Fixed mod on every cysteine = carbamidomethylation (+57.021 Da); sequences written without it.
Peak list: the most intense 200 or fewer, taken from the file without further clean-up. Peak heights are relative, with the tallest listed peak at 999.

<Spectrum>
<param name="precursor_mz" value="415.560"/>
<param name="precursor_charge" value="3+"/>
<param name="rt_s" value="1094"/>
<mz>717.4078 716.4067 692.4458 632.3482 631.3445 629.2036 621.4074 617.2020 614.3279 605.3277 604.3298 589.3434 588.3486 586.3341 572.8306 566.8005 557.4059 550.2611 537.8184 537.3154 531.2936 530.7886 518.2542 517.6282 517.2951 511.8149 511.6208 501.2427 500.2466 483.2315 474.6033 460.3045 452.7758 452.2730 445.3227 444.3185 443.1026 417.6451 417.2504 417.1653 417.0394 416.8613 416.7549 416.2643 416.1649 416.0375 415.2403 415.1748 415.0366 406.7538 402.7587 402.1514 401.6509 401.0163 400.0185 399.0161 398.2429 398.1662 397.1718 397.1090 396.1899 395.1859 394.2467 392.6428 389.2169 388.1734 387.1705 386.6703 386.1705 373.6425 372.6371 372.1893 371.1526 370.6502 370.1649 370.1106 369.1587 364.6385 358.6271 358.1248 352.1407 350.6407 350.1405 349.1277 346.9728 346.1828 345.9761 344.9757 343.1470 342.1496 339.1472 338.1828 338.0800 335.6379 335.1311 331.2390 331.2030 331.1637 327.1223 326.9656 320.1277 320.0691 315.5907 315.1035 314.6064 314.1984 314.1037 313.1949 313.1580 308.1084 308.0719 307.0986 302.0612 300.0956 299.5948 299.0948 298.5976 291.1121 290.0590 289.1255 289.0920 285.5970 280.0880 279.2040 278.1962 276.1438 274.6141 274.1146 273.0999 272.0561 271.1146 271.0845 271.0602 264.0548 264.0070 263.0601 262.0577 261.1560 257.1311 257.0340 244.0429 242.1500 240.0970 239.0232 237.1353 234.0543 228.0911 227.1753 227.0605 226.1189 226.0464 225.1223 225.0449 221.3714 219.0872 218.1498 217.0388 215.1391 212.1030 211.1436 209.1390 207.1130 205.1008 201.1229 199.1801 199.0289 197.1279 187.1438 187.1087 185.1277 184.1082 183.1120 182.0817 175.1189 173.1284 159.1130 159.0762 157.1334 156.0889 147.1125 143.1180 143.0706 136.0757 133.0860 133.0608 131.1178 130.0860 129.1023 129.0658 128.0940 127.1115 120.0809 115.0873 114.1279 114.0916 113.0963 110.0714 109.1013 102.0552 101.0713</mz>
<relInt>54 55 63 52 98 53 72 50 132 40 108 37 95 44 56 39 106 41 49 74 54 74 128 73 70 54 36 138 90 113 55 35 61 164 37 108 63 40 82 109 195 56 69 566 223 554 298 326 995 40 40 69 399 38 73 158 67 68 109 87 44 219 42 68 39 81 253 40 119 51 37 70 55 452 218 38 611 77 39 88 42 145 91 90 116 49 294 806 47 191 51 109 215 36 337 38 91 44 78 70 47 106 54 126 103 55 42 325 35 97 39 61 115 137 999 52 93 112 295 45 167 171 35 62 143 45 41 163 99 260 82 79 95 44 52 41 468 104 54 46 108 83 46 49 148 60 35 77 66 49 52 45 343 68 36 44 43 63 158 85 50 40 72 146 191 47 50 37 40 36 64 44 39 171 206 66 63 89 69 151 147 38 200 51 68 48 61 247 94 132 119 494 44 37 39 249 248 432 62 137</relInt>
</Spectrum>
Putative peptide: HVTYLIEQNK
Confidence in the match: 0.90
Also possible: none found
Modified residues: none
Share of listed intensity explained: 10%
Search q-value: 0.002
Termini: one end was not made by the enzyme
Residues the ladder does not order: H1-V2
Identified fragments: imm Q 101.0713, imm E 102.0552, imm H 110.0714, y1-18 129.1023, y1-17 130.0860, imm Y 136.0757, y1 147.1125, a2 209.1390, b2 237.1353, y2 261.1560, b3 338.1828, y3-17 372.1893, y3 389.2169, b4-18 483.2315, y4-18 500.2466, b4 501.2427, y4 518.2542, a5 586.3341, b5 614.3279, y5 631.3445, y5 isotope 632.3482

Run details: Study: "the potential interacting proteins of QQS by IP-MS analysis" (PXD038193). Species sampled: Arabidopsis thaliana. Sample details: material: anthers; time: flower stage 12-15; genotype: wild type; extract: anti-GFP immunoprecipitation. Enzymatic digestion was performed using trypsin. Acquired on LTQ with HCD.